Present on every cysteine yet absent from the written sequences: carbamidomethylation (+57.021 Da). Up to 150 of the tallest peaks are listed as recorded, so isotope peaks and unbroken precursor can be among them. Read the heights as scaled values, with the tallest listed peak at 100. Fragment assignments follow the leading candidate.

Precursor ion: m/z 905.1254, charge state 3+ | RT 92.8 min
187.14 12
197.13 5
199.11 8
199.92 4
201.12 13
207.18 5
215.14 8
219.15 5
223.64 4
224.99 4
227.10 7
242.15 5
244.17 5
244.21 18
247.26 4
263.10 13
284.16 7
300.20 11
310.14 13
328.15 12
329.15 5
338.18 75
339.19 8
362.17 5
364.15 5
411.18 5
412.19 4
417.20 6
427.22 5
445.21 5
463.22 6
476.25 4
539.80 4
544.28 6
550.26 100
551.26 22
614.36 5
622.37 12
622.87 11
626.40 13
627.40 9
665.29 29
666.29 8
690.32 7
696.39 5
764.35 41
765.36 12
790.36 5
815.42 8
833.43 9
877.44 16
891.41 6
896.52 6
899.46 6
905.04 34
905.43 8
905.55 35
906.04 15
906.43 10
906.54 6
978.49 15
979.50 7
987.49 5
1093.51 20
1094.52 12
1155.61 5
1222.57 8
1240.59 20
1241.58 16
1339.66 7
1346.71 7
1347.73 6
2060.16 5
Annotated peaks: 338.18 [y2 +YR] | 550.26 [y4 +PD] | 665.29 [y5 +D] | 764.35 [y6 +V] | 877.44 [y7 +L] | 978.49 [y8 +T] | 1093.51 [y9 +D] | 1240.59 [y10 +F] | 1339.66 [y11 +V] | 215.14 [b2 +LT] | 833.43 [b8] | 1222.57 [y10-H2O] | 197.13 [b2-H2O] | 284.16 [b3-H2O] | 815.42 [b8-H2O] | 187.14 [a2] | 899.46 [p-NH3+++] | 199.11 [internal TP] | 201.12 [internal SI] | 227.10 [internal PE] | 263.10 [internal DF] | 310.14 [internal TPE-H2O] | 328.15 [internal TPE] | 364.15 [internal FDT] | 417.20 [internal TSID] | 463.22 [internal SIDF] | 329.15 [internal TPE isotope] | 339.19 [y2 isotope] | 551.26 [y4 isotope] | 666.29 [y5 isotope] | 765.36 [y6 isotope] | 1094.52 [y9 isotope] | 1241.58 [y10 isotope]
Best hit: LTSIDFVGITPETVFDTLVDPDYR, probable, 90%
Mods: none; Formula: C124H189N27O41; Theoretical neutral mass: 2712.3534 Da; Precursor mass error: +0.3 ppm; Share of listed intensity explained: 63%; Cleavages seen: 11 of 23; Source protein: START domain containing protein (EHI_109680, C4M3J8); Location: 52-75; Taxon: Entamoeba histolytica; Precursor neutral mass: 2712.354 Da

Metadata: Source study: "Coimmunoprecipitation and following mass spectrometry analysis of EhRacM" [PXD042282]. The sample analysed here came from Entamoeba histolytica HM-1:IMSS. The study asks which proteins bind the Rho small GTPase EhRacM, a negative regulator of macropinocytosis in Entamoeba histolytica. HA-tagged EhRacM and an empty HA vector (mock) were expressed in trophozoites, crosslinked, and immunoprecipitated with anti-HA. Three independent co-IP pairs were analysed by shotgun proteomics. DSP crosslinking, anti-HA agarose immunoprecipitation, HA-peptide elution; SP3 cleanup, reduction/alkylation, on-bead trypsin digestion; nanoLC C18 reverse-phase, Orbitrap Fusion Lumos DDA with HCD; Mascot/Scaffold search. Sample details: strain: HM-1:IMSS; material: trophozoites; genotype: empty vector (pEhEx-HA mock); treatment: DSP crosslinking; medium: BIS medium; extract: anti-HA co-immunoprecipitation eluate. Enzyme used for proteolysis: trypsin. Recorded on Orbitrap Fusion Lumos.